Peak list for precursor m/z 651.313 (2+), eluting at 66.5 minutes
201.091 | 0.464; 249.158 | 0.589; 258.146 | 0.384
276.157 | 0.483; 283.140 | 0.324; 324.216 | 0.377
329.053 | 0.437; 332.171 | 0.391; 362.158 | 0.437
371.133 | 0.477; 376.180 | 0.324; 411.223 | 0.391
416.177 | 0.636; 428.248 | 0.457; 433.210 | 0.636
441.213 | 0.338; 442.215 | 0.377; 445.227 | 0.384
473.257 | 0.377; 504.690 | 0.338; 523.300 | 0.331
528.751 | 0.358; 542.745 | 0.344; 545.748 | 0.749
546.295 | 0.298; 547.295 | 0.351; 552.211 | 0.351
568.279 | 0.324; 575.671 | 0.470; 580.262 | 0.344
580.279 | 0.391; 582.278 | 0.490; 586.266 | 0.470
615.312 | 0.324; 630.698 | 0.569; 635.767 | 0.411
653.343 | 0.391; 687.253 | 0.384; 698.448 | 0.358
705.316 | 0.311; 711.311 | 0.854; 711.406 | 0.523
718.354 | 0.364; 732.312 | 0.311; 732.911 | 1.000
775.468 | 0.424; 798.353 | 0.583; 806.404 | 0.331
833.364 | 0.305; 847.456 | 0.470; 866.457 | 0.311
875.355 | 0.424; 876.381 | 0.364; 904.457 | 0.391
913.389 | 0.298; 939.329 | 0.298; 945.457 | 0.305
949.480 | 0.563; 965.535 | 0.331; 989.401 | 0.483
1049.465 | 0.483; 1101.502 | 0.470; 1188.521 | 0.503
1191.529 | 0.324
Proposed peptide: ISLNYMFGNDK, 0.99
Modified residues: none
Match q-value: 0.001
Protein: TonB-dependent receptor (Fjoh_2098, A5FI41)
Protein positions: 766-776
Taxon: Flavobacterium johnsoniae
Neutral mass: 1300.611 Da
Peak identities:
201.091 | 0.464 [?]; 249.158 | 0.589 [?]; 258.146 | 0.384 [?]
276.157 | 0.483 [?]; 283.140 | 0.324 [?]; 324.216 | 0.377 [?]
329.053 | 0.437 [?]; 332.171 | 0.391 [?]; 362.158 | 0.437 [?]
371.133 | 0.477 [?]; 376.180 | 0.324 [y3]; 411.223 | 0.391 [b4-NH3]
416.177 | 0.636 [y4-NH3]; 428.248 | 0.457 [b4]; 433.210 | 0.636 [y4]
441.213 | 0.338 [?]; 442.215 | 0.377 [?]; 445.227 | 0.384 [?]
473.257 | 0.377 [?]; 504.690 | 0.338 [?]; 523.300 | 0.331 [?]
528.751 | 0.358 [?]; 542.745 | 0.344 [y9-NH3 2+]; 545.748 | 0.749 [?]
546.295 | 0.298 [?]; 547.295 | 0.351 [?]; 552.211 | 0.351 [?]
568.279 | 0.324 [?]; 575.671 | 0.470 [?]; 580.262 | 0.344 [?]
580.279 | 0.391 [y5]; 582.278 | 0.490 [?]; 586.266 | 0.470 [y10-NH3 2+]
615.312 | 0.324 [?]; 630.698 | 0.569 [?]; 635.767 | 0.411 [?]
653.343 | 0.391 [?]; 687.253 | 0.384 [?]; 698.448 | 0.358 [?]
705.316 | 0.311 [b6-NH3]; 711.311 | 0.854 [y6]; 711.406 | 0.523 [?]
718.354 | 0.364 [?]; 732.312 | 0.311 [?]; 732.911 | 1.000 [?]
775.468 | 0.424 [?]; 798.353 | 0.583 [?]; 806.404 | 0.331 [?]
833.364 | 0.305 [?]; 847.456 | 0.470 [?]; 866.457 | 0.311 [?]
875.355 | 0.424 [?]; 876.381 | 0.364 [?]; 904.457 | 0.391 [?]
913.389 | 0.298 [?]; 939.329 | 0.298 [?]; 945.457 | 0.305 [?]
949.480 | 0.563 [?]; 965.535 | 0.331 [?]; 989.401 | 0.483 [?]
1049.465 | 0.483 [?]; 1101.502 | 0.470 [y9]; 1188.521 | 0.503 [y10]
1191.529 | 0.324 [?]

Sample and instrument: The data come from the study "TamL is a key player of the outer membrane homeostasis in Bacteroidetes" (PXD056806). The sample was sourced from Flavobacterium johnsoniae. Conditions of this sample: medium: CYE medium. Proteins were subjected to digestion with trypsin. Tandem mass spectra were obtained on timsTOF Pro.